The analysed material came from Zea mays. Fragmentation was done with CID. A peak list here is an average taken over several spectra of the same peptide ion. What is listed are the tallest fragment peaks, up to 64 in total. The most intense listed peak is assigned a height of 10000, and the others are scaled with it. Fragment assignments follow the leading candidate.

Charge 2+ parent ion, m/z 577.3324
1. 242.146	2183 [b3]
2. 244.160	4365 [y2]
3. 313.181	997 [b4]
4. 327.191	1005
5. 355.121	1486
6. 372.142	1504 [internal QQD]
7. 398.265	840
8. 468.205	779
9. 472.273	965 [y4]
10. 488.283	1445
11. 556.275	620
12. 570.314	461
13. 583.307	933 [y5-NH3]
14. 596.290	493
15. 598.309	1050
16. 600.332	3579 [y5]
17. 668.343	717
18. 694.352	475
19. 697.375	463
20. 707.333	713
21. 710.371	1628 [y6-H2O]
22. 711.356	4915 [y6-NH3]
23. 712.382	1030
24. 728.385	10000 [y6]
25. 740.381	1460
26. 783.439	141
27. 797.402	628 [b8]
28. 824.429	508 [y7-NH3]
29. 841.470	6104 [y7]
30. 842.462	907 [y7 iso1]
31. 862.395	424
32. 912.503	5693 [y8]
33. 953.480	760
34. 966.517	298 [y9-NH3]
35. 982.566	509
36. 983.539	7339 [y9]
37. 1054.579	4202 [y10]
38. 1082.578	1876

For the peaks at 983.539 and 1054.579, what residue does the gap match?
The spacing of 71.040 matches alanine (A), whose residue mass is 71.037.

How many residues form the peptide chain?
The peptide is 11 residues long.

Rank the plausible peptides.
VAAAIQQDLPK [0.99]

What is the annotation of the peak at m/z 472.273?
The m/z 472.273 peak is y4, meaning the last 4 residues (DLPK), charge 1+.

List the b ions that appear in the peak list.
b3, b4 and b8.

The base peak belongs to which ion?
The signal at m/z 728.385 corresponds to y6, namely the last 6 residues (QQDLPK), charge 1+.